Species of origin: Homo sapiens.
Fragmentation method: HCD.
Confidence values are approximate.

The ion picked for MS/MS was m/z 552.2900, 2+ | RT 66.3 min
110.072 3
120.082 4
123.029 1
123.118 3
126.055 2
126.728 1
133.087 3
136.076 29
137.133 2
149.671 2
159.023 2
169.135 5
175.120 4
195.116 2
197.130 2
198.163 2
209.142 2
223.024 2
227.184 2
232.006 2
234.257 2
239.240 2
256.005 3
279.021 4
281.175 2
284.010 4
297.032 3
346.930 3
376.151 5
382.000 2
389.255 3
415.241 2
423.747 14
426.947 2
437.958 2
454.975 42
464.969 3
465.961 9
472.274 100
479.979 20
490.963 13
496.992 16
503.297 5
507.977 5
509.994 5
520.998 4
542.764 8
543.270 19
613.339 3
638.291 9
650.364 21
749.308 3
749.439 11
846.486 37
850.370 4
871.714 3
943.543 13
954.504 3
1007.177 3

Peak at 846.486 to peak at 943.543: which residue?
It works out to 97.057, which fits proline (P) (residue mass 97.053).

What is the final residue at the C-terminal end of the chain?
The residue is arginine (R).

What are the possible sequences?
{"C(+57.02)PPVFNTLR": 0.99}

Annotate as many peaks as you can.
120.082  imm(F)
169.135  internal-PV-CO
175.120  y1
195.116  internal-PP
197.130  internal-PV
389.255  y3
423.747  y7++
472.274  y8++
503.297  y4
650.364  y5
749.439  y6
846.486  y7
943.543  y8

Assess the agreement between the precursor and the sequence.
Theory gives m/z 552.2870; the error is then +5.5 ppm.